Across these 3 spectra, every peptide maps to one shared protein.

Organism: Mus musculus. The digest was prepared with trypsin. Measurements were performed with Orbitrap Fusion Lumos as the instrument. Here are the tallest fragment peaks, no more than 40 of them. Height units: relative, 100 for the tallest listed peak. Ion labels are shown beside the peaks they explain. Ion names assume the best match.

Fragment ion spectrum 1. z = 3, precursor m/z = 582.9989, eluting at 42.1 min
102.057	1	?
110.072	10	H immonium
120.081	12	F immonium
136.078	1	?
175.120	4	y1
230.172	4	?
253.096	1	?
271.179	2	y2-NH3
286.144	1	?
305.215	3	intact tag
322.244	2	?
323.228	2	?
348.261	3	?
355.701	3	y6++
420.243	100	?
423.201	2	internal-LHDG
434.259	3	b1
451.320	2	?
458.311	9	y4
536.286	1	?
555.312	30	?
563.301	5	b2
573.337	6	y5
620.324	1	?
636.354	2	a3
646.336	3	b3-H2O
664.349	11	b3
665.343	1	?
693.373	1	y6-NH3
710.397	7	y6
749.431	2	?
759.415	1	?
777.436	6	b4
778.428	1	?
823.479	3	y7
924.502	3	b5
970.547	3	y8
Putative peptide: (tmtpro)-EETIFLHDGLIR
Estimated confidence: 0.99

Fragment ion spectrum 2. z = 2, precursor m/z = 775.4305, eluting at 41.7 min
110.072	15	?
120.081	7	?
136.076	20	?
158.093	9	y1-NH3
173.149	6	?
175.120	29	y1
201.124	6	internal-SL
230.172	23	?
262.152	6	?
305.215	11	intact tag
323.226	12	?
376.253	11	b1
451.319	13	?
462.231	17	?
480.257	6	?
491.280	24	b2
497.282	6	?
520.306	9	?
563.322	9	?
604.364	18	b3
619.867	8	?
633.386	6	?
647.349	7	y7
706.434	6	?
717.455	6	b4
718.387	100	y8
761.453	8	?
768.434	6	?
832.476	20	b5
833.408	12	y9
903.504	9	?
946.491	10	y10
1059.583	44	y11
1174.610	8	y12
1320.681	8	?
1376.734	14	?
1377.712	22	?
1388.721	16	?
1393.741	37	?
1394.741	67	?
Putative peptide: (tmtpro)-ADLIDAAGSSLGR
Estimated confidence: 0.99

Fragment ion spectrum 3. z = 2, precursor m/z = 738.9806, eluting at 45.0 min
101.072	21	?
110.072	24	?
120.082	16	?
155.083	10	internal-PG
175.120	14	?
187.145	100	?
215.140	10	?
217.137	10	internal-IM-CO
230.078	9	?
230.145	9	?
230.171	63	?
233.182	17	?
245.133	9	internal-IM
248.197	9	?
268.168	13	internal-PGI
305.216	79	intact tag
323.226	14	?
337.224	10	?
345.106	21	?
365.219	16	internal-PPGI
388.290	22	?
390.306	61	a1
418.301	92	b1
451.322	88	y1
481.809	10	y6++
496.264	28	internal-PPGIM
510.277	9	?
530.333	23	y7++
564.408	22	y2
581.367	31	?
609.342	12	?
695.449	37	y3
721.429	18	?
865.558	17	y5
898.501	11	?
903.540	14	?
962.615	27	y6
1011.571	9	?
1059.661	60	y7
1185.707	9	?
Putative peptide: (tmtpro)-LPPGIMIK(tmtpro)
Estimated confidence: 0.99

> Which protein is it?
HECT domain E3 ubiquitin protein ligase 4 (Hectd4, E9Q2E4).